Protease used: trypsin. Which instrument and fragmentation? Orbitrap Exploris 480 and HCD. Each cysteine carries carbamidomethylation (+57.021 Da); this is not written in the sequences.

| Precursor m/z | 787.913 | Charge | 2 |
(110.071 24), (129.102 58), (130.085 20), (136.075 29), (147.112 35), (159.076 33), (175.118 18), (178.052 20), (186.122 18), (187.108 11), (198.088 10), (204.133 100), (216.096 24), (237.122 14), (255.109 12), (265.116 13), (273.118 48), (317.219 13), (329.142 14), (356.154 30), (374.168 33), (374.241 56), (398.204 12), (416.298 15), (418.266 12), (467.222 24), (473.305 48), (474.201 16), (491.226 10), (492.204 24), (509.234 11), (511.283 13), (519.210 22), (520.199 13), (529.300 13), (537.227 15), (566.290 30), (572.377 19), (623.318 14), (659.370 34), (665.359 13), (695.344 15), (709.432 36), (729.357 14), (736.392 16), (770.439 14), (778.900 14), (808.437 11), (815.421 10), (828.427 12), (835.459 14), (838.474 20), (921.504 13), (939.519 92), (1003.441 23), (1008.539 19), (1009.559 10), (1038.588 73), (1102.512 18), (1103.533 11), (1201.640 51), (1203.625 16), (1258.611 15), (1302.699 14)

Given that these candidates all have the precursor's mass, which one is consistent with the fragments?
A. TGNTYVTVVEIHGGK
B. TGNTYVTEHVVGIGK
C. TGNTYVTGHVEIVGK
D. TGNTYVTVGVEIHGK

Final answer: B, TGNTYVTEHVVGIGK. Matches (b and y ions) = 11 for A, 18 for B, 11 for C and 11 for D.

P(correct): 0.99
Annotated peaks: 110.071 imm. H, 129.102 y1-H2O, 130.085 y1-NH3, 136.075 imm. Y, 147.112 y1, 159.076 b2, 186.122 y2-H2O, 187.108 y2-NH3, 198.088 int. NT-H2O, 204.133 y2, 216.096 int. NT, 237.122 int. TY-CO, 255.109 b3-H2O, 265.116 int. TY, 273.118 b3, 317.219 y3, 356.154 b4-H2O, 374.168 b4, 374.241 y4, 467.222 int. VTEH, 473.305 y5, 509.234 a5, 511.283 y10-NH3++, 520.199 b5-NH3, 537.227 b5, 572.377 y6, 709.432 y7, 778.900 prec-H2O++, 838.474 y8, 921.504 y9-H2O, 939.519 y9, 1003.441 b9, 1038.588 y10, 1102.512 b10, 1258.611 b12, 1302.699 y12